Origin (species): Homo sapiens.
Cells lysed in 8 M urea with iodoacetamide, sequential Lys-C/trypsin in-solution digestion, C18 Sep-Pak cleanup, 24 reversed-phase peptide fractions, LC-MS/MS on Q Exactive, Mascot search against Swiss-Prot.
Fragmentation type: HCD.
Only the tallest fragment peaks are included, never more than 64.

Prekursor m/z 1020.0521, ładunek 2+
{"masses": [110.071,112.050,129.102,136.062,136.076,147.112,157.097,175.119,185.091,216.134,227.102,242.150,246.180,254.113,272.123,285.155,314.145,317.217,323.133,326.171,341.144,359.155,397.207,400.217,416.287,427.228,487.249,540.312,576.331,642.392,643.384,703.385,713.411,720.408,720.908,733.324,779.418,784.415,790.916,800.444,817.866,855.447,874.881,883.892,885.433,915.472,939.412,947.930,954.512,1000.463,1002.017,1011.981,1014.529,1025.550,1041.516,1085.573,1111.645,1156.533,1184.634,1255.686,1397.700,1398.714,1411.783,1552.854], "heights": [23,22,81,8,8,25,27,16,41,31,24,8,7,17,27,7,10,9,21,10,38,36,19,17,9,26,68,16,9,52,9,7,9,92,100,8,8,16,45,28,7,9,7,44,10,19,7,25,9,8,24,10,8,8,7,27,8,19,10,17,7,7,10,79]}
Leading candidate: SPSSKPSLAVAVDSAPEVAVK
ID confidence: 98%
Molecular formula: C89H151N23O31 | Monoisotopic mass: 2038.0946 Da | Error: -2.4 ppm | Intensity explained: 56% | Backbone bonds with an ion: 16 of 20 | Protein match: Pre-mRNA-processing factor 17 (CDC40, O60508) | Protein positions: 43-63 | Species: Homo sapiens | Precursor neutral mass: 2038.090 Da | Stretches of unproven order: S1-P2, P6-L8, P16-E17
Assigned peaks:
129.102 → y1-H2O
147.112 → y1
157.097 → a2
185.091 → b2
216.134 → int SK
227.102 → int PE
242.150 → int AVA
246.180 → y2
254.113 → b3-H2O
272.123 → b3
317.217 → y3
326.171 → int PEV
341.144 → b4-H2O
359.155 → b4
397.207 → int APEV
400.217 → int PSSK
416.287 → y4
487.249 → b5
642.392 → y6
713.411 → y7
784.415 → b8
800.444 → y8
855.447 → b9
915.472 → y9
954.512 → b10
1014.529 → y10
1025.550 → b11
1085.573 → y11
1184.634 → y12
1255.686 → y13
1397.700 → b15
1398.714 → b15 iso1
1552.854 → y16